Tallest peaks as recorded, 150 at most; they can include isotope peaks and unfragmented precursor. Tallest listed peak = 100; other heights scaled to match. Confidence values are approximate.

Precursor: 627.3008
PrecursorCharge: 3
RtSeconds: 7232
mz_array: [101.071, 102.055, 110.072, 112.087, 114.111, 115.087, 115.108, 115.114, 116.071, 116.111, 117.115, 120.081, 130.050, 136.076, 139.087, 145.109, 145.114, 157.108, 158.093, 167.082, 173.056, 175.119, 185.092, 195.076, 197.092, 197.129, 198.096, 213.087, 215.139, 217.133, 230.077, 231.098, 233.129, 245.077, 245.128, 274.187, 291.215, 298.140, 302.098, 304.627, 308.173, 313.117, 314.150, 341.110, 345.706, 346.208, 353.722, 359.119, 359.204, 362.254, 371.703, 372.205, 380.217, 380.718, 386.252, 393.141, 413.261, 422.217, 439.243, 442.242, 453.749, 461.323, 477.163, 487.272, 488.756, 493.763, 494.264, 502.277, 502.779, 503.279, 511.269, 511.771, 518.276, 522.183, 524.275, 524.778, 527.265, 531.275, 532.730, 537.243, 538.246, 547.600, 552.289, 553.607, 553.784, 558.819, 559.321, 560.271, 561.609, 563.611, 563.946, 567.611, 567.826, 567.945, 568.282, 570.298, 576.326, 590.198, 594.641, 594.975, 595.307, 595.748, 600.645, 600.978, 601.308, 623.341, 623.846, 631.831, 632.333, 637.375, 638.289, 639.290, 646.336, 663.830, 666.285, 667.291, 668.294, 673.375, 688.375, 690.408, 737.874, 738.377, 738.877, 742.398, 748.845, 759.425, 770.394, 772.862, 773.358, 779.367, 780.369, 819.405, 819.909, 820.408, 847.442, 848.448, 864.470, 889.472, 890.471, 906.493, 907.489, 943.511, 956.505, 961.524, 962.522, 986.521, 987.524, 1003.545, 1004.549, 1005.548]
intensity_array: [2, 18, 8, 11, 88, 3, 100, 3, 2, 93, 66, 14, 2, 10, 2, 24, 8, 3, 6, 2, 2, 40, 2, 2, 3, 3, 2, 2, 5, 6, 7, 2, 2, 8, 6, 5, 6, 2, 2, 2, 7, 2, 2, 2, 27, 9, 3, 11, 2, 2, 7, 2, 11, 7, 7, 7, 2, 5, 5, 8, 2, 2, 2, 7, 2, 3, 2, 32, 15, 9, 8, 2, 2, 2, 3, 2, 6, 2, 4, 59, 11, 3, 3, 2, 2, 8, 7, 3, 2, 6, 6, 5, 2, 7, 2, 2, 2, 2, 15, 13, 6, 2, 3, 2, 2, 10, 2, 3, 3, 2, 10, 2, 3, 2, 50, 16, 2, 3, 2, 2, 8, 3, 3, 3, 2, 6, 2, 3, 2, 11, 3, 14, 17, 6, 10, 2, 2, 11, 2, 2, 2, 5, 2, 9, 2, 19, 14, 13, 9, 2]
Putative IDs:
* (+144.10)-YGGDEIPFS(+79.97)PYRVR	0.99
Modifications: an iTRAQ 4-plex tag on the N-terminus and phosphorylation on S9 | Elemental formula: C80[13C]3H123N21[15N]O26P | Precursor mass error: +1.0 ppm | Intensity explained: 72% | Bond coverage: 8 of 13 | Protein: Filamin-A (Flna, Q8BTM8) | Protein's organism: Mus musculus | Stretches of unproven order: P7-S9, P10-R12
Identified fragments: imm. E (102.055); imm. R-NH3 (112.087); reporter (114.111); reporter (115.108); reporter (115.114); reporter (116.111); reporter (117.115); imm. F (120.081); imm. Y (136.076); cleaved tag (145.109); y1-H2O (157.108); y1-NH3 (158.093); internal GD (173.056); y1 (175.119); internal PF-CO (217.133); internal GGD (230.077); internal DE (245.077); internal PF (245.128); y2 (274.187); internal GDE (302.098); b1 (308.173); y5++ (345.706); y5++ isotope (346.208); internal GGDE (359.119); y6-H3PO4++ (380.217); y6-H3PO4++ isotope (380.718); y3-NH3 (413.261); b3 (422.217); y7-H3PO4++ (453.749); y8-H3PO4++ (502.277); y8-H3PO4++ isotope (502.779); y8-H3PO4++ 2nd isotope (503.279); b4 (537.243); b4 isotope (538.246); y9-H3PO4++ (558.819); y9-H3PO4++ isotope (559.321); y4-NH3 (576.326); prec-H3PO4+++ (594.641); prec-H3PO4+++ isotope (594.975); prec-H3PO4+++ 2nd isotope (595.307); y10-H3PO4++ (623.341); y10-H3PO4++ isotope (623.846); a5 (638.289); a5 isotope (639.290); b5 (666.285); b5 isotope (667.291); b5 2nd isotope (668.294); y5-NH3 (673.375); y5 (690.408); y13-H3PO4++ (737.874); y13-H3PO4++ isotope (738.377); y13-H3PO4++ 2nd isotope (738.877); y6-H3PO4 (759.425); b6 (779.367); b6 isotope (780.369); y7-H3PO4 (906.493); y7-H3PO4 isotope (907.489); y8-H3PO4 (1003.545); y8-H3PO4 isotope (1004.549); y8-H3PO4 2nd isotope (1005.548)

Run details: The biological material was derived from Mus musculus. The enzyme used for digestion was trypsin. MS instrument: Q Exactive.